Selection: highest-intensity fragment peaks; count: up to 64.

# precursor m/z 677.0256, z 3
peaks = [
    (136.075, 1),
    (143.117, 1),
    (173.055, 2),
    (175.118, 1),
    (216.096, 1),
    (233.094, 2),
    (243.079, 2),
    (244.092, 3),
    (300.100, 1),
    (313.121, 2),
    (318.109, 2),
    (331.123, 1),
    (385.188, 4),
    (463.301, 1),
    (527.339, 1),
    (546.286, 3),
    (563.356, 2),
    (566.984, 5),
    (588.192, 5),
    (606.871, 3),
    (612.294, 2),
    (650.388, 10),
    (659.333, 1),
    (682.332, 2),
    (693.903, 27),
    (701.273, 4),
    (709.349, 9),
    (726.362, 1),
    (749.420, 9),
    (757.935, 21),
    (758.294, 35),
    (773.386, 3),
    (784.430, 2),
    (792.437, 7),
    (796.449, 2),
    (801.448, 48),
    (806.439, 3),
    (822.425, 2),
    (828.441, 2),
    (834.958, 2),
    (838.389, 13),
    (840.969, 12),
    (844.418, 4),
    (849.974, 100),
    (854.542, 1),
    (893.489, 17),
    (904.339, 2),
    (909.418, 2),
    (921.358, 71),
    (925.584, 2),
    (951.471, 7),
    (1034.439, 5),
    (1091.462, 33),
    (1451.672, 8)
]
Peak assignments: 175.12: y1; 527.34: y4; 925.58: y8; 463.30: y8++; 563.36: y10++; 606.87: y11++; 650.39: y12++; 693.90: y13++; 757.94: y14++; 801.45: y15++; 849.97: y16++; 893.49: y17++; 173.06: b2; 244.09: b3; 331.12: b4; 749.42: y14-NH3++; 792.44: y15-H2O++; 840.97: y16-H2O++; 216.10: a3
Match: DGASPSQSSSSLATLIVRPR
Estimated probability: 99%
Modified residues: none; Molecular formula: C84H145N27O31; Calculated mass: 2028.0600 Da; Error: -2.5 ppm; Matched intensity: 52%; Source protein: malate synthase (PPAR00522_LOCUS13351, A0A7S0V1W2); Position in protein: 169-188; Measured neutral mass: 2028.055 Da; Order not fixed by the main ion series: D1-G2, S11-L12, A13-I16, V17-P19

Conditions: organism=Polytomella sp. SAG 198.80. The sample: strain: SAG 198.80; material: cells; medium: HBP medium with butyrate (1 gC/L); time: exponential growth phase. Protein digestion was performed with trypsin. These spectra were measured on Q Exactive HF.